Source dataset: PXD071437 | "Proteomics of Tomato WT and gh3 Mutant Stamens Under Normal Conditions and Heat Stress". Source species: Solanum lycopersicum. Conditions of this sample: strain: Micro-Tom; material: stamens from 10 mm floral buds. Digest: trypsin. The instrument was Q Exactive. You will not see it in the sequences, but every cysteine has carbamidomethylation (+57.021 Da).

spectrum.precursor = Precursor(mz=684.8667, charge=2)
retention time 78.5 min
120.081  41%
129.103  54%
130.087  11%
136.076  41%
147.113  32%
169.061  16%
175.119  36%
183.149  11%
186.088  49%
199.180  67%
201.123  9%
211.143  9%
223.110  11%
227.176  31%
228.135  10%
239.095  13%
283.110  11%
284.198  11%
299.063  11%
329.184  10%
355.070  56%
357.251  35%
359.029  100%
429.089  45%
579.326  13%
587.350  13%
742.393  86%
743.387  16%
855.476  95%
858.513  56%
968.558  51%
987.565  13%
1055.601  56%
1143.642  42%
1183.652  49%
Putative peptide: GQQSLIYSFVAR (prob. 99%)
Mods: none; Monoisotopic mass: 1367.7197 Da; Precursor mass error: -0.7 ppm; Backbone bonds with an ion: 7 of 11; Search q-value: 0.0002; Neutral mass: 1367.719 Da
Assignments: {"y1": 175.119, "y5": 579.326, "y6": 742.393, "y7": 855.476, "y8": 968.558, "y9": 1055.601, "y10": 1183.652, "b2": 186.088, "b2-17": 169.061, "internal LI-28": 199.180, "internal SL": 201.123, "internal LI": 227.176, "internal QSL": 329.184, "imm F": 120.081, "imm Y": 136.076}